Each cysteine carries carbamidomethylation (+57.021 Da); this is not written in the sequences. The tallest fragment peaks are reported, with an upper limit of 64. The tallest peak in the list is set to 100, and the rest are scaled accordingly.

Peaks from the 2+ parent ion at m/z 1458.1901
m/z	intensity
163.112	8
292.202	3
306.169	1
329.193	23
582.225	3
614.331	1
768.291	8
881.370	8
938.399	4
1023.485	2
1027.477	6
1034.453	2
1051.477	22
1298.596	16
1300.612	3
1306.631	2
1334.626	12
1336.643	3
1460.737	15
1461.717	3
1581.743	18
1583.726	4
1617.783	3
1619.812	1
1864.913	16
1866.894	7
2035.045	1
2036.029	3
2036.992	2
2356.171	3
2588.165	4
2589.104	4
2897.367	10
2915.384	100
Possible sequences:
#1 GNSGEHGEIGLP[Oxidation]GLP[Oxidation]GLP[Oxidation]GTP[Oxidation]GNEGLDGPR: 0.40
Precursor neutral mass: 2914.366 Da
Identified fragments: 329.193 = y3; 614.331 = y6; 1027.477 = y10; 1298.596 = y13; 1581.743 = y16; 1864.913 = y19; 1300.612 = y26^2+; 582.225 = b6; 768.291 = b8; 881.370 = b9; 938.399 = b10; 1051.477 = b11; 1334.626 = b14; 1617.783 = b17; 1034.453 = b11-17; 1023.485 = a11; 1306.631 = a14; 2915.384 = p

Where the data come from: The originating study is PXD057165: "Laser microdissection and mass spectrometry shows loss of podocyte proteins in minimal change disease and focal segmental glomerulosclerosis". The sample originates from Homo sapiens. Sample conditions: material: kidney glomeruli (laser-microdissected, FFPE biopsy); clinical group: minimal change disease. Proteolysis was carried out with trypsin. Analysis was carried out on Q Exactive.